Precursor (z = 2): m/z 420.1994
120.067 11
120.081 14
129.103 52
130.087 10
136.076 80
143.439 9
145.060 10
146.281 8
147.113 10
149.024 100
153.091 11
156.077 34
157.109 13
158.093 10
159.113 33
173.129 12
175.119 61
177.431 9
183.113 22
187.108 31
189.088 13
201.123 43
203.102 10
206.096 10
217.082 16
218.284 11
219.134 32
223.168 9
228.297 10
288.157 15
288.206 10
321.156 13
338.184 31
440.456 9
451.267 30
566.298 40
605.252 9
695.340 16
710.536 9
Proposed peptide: GSEDLYR 0.99
Formula: C35H54N10O14 | Mass error: +2.6 ppm | Backbone bonds with an ion: 5 of 6 | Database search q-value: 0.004 | Observed mass: 838.384 Da | Cleavage: one end was not made by the enzyme | Order taken from the database: G1-S2
Annotation: 136.076 immonium Y; 145.060 b2; 157.109 y1-H2O; 158.093 y1-NH3; 175.119 y1; 321.156 y2-NH3; 338.184 y2; 451.267 y3; 566.298 y4; 695.340 y5

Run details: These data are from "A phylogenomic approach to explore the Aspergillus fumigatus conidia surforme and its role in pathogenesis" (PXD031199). The sample: material: conidial surface peptides (trypsin shaving); medium: potato dextrose agar. Cleavage enzyme: trypsin. Acquired on Q Exactive HF.